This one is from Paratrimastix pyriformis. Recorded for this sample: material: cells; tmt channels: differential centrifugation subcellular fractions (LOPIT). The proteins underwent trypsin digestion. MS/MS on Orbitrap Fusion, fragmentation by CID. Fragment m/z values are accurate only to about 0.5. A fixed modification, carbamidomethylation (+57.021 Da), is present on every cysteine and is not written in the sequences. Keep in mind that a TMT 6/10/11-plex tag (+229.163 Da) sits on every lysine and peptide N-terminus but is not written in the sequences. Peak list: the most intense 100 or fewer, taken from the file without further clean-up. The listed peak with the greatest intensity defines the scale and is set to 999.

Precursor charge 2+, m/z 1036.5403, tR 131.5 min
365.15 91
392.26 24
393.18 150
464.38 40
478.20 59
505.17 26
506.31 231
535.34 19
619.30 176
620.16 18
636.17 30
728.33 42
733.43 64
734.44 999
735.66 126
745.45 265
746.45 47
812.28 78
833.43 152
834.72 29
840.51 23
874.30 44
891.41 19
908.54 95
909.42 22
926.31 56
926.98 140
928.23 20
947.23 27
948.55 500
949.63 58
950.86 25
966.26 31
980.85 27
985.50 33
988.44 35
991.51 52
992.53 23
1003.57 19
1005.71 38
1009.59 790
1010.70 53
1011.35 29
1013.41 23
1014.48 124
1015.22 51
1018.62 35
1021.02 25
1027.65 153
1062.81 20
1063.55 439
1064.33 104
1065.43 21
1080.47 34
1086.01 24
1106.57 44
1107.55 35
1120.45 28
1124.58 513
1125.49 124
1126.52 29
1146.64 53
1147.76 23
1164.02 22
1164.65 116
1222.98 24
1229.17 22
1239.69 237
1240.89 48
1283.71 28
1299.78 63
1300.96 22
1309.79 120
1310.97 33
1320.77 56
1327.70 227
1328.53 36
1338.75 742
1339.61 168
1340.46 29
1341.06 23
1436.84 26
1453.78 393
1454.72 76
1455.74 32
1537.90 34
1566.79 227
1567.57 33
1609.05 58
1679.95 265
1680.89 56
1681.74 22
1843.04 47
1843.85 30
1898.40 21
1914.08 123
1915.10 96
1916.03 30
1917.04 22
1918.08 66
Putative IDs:
  YLLDVDDTYPLATTSR | firm
PTMs: only the fixed ones | Chemical formula: C90[13C]4H147N20[15N]O31 | Matched intensity: 77%
Marked peaks:
* 365.15 = a1
* 393.18 = b1
* 464.38 = y4
* 506.31 = b2
* 535.34 = y5
* 619.30 = b3
* 620.16 = b3 iso1
* 728.33 = y7-NH3
* 734.44 = b4
* 745.45 = y7
* 746.45 = y7 iso1
* 833.43 = b5
* 840.51 = y15(2+)
* 891.41 = y8-NH3
* 908.54 = y8
* 909.42 = y8 iso1
* 948.55 = b6
* 949.63 = b6 iso1
* 991.51 = y9-H2O
* 1009.59 = y9
* 1010.70 = y9 iso1
* 1027.65 = precursor-H2O(2+)
* 1063.55 = b7
* 1106.57 = y10-H2O
* 1124.58 = y10
* 1125.49 = y10 iso1
* 1146.64 = b8-H2O
* 1147.76 = b8-H2O iso1
* 1164.65 = b8
* 1239.69 = y11
* 1240.89 = y11 iso1
* 1309.79 = b9-H2O
* 1310.97 = b9-H2O iso1
* 1320.77 = y12-H2O
* 1327.70 = b9
* 1328.53 = b9 iso1
* 1338.75 = y12
* 1339.61 = y12 iso1
* 1453.78 = y13
* 1454.72 = y13 iso1
* 1537.90 = b11
* 1566.79 = y14
* 1679.95 = y15
* 1680.89 = y15 iso1